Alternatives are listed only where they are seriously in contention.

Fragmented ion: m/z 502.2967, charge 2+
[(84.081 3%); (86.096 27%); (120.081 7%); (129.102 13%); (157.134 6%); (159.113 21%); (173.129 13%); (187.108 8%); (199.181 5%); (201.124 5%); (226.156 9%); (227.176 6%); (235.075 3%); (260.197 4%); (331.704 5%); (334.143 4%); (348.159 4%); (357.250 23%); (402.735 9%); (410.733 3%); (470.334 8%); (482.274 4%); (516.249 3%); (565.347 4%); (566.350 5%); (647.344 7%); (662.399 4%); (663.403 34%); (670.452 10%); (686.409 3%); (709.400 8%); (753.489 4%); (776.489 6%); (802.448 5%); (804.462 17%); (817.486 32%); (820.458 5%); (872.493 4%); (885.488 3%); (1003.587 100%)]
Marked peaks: 260.20 y2 | 357.25 y3 | 470.33 y4 | 670.45 y6 | 817.49 y7 | 187.11 b2 | 334.14 b3 | 647.34 b6 | 872.49 b8 | 753.49 y7-64 | 516.25 b5-18 | 159.11 a2 | 1003.59 prec | 348.16 int(M(ox)SI) | 84.08 immonium K-17 | 86.10 immonium L/I
Sequence: SVM(ox)SILPKI, 99%
Calculated monoisotopic mass: 1002.5784 Da
Bonds covered: 6 of 8
Source protein: Serine incorporator 1 (SERINC1, Q9NRX5)
Position in protein: 244-252
Observed mass: 1002.579 Da
Residues whose order the peaks leave open: S1-V2, S4-I5

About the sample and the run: Sample: Homo sapiens. The sample: run type: fraction series; strain: SK-N-MC expressing HLA-A*02:01; material: cells; health: Ewing sarcoma; treatment: untreated; extract: HLA class I peptides (bb7.2 immunoprecipitation); fraction: 4. The peptides were analyzed without enzymatic digestion. For these measurements the instrument was Orbitrap Fusion.